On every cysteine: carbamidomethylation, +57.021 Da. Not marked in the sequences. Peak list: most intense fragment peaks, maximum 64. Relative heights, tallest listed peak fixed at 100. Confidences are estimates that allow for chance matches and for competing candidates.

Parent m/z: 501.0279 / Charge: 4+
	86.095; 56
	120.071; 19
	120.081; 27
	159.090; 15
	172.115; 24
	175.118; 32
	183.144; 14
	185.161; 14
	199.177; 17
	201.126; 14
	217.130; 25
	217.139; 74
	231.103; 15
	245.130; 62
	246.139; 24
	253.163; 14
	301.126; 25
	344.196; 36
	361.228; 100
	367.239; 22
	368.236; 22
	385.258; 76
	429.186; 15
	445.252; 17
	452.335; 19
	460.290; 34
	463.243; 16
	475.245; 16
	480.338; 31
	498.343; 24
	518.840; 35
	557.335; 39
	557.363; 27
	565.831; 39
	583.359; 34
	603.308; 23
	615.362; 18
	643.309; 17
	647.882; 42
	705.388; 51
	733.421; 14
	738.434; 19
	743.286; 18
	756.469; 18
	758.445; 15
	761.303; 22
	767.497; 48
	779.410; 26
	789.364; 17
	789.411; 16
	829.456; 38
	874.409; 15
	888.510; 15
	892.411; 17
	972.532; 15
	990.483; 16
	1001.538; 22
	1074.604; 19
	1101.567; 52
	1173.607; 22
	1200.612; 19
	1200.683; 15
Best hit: MLVTFDEELRPLPVSVR
Estimated confidence: 99%
Alternative assignments: -
Protein match: 26S proteasome non-ATPase regulatory subunit 2 (PSMD2, Q13200); Location: 829-845; Precursor neutral mass: 2000.082 Da
Peaks accounted for: 217.139 = a2, 245.130 = b2, 86.095 = imm. L/I, 705.388 = y12++, 647.882 = y11++, 557.335 = y5, 829.456 = y14++, 344.196 = b3, 518.840 = y9++, 460.290 = y4, 583.359 = y10++, 175.118 = y1, 120.081 = imm. F, 445.252 = b4

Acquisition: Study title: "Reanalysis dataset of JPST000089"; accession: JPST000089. Organism(s): Homo sapiens. Sample details: strain: TIG-120; material: dermal fibroblast cells. enzyme=trypsin. Tandem mass spectra were obtained on TripleTOF 5600.